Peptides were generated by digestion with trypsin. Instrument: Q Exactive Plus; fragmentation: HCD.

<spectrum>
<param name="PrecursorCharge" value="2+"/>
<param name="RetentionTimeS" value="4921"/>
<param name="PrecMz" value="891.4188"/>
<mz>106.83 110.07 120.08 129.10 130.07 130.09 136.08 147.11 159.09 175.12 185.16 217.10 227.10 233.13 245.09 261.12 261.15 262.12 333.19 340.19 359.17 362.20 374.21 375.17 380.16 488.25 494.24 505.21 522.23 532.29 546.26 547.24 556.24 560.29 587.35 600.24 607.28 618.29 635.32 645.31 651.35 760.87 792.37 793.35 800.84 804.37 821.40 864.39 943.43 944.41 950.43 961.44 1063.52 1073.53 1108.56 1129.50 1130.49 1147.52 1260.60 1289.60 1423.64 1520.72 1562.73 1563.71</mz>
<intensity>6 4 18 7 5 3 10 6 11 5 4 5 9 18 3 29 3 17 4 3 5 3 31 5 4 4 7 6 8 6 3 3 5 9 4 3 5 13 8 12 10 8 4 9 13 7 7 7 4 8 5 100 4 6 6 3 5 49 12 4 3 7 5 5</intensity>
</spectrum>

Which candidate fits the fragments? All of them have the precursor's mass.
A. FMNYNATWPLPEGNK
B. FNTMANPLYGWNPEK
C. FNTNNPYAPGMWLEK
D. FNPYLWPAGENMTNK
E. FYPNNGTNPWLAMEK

Option D: FNPYLWPAGENMTNK.

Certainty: 99%
Identified fragments: 120.08 is imm. F, 129.10 is y1-H2O, 130.09 is y1-NH3, 136.08 is imm. Y, 147.11 is y1, 159.09 is imm. W, 233.13 is int. PY-CO, 245.09 is b2-NH3, 261.12 is int. PY, 261.15 is y2, 262.12 is b2, 359.17 is b3, 362.20 is y3, 374.21 is int. PYL, 375.17 is int. NPY, 488.25 is int. NPYL, 494.24 is a4, 505.21 is b4-NH3, 522.23 is b4, 560.29 is int. PYLW, 600.24 is int. PAGENM, 607.28 is y5, 618.29 is b5-NH3, 635.32 is b5, 760.87 is y13++, 793.35 is y7, 804.37 is b6-NH3, 821.40 is b6, 864.39 is y8, 943.43 is y9-H2O, 944.41 is y9-NH3, 961.44 is y9, 1129.50 is y10-H2O, 1130.49 is y10-NH3, 1147.52 is y10, 1260.60 is y11, 1289.60 is b11, 1520.72 is y13